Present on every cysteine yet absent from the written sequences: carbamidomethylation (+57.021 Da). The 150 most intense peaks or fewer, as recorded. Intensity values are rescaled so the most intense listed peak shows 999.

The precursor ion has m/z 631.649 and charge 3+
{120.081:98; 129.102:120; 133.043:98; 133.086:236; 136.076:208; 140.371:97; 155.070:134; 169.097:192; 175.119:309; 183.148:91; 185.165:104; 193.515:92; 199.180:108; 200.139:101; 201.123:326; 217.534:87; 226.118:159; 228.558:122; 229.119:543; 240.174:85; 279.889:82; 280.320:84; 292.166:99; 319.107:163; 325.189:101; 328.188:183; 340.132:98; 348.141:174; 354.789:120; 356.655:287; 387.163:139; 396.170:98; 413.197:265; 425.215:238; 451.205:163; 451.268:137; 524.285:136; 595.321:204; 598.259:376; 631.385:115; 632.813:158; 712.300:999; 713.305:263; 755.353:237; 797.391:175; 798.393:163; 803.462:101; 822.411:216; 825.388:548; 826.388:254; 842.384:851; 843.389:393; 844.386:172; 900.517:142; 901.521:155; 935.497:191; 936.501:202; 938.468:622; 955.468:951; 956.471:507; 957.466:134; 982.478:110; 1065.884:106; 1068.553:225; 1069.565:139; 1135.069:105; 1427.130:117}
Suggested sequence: DRDPNNLLISCAVSYR
Posterior probability: 99%
Modified residues: only the fixed ones; Calculated monoisotopic mass: 1891.9210 Da; Intensity explained: 65%; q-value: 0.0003; Measured neutral mass: 1891.925 Da; Order not fixed by the main ion series: D1-D3, P4-N5, S14-Y15
Marked peaks:
y1+	175.119
y3+	425.215
y4+	524.285
y5+	595.321
y6+	755.353
y7+	842.384
y8+	955.468
y9+	1068.553
b3+	387.163
b5+	598.259
b6+	712.300
b6++	356.655
b7+	825.388
b7++	413.197
b8+	938.468
b6-NH3++	348.141
a7+	797.391
internal IS	201.123
internal SCA	319.107
C(cam) immonium	133.043
Y immonium	136.076
b6+ isotope	713.305
a7+ isotope	798.393
b7+ isotope	826.388
y7+ isotope	843.389
y7+ 2nd isotope	844.386
y8+ isotope	956.471
y8+ 2nd isotope	957.466
y9+ isotope	1069.565
Looks chimeric with: DLVIQNEYLR/2 at m/z 631.84, with b2+ 229.119, b3+ 328.188, y3+ 451.268, y6+ 822.411, y7+ 935.497

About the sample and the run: Peptides were generated by digestion with trypsin. What were the spectra measured on? Q Exactive.